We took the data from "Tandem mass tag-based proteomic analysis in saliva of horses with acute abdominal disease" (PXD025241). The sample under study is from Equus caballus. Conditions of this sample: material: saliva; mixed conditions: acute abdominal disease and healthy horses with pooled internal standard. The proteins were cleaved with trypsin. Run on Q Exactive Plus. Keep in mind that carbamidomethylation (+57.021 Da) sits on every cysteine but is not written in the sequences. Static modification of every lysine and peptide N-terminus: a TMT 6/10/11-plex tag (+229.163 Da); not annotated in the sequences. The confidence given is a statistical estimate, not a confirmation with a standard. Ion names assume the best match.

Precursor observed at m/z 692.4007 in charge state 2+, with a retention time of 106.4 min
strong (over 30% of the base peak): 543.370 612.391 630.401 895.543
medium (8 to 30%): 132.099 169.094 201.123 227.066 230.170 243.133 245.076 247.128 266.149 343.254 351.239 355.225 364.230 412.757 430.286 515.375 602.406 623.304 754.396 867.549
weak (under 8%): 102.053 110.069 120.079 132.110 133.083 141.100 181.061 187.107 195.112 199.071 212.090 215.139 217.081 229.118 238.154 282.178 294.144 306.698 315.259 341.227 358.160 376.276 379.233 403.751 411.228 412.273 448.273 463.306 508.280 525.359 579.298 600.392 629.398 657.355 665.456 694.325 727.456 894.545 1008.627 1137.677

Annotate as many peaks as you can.
m/z 132.099: y1
m/z 195.112: internal-PP
m/z 201.123: internal-SL
m/z 215.139: internal-IE-CO
m/z 217.081: internal-ED-CO
m/z 227.066: internal-ED-H2O
m/z 229.118: y2-H2O
m/z 230.170: tag ion
m/z 243.133: internal-IE
m/z 245.076: internal-ED
m/z 247.128: y2
m/z 266.149: internal-PPA
m/z 282.178: internal-PAI
m/z 315.259: a1
m/z 343.254: b1
m/z 358.160: y3-H2O
m/z 379.233: internal-PPAI
m/z 412.273: b2-H2O
m/z 430.286: b2
m/z 508.280: internal-PPAIE
m/z 515.375: a3
m/z 525.359: b3-H2O
m/z 543.370: b3
m/z 602.406: a4
m/z 612.391: b4-H2O
m/z 623.304: internal-PPAIED
m/z 630.401: b4
m/z 727.456: b5
m/z 754.396: y7
m/z 867.549: a7
m/z 895.543: b7
m/z 1008.627: b8
m/z 1137.677: b9

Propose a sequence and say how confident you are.
LSLSPPAIEDL (confident, 99%)

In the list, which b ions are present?
b1, b2, b3, b4, b5, b7, b8 and b9.

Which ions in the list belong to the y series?
y1, y2 and y7.

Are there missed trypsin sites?
No missed cleavages.

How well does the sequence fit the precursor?
Theory gives m/z 692.4003; the error is then +0.6 ppm.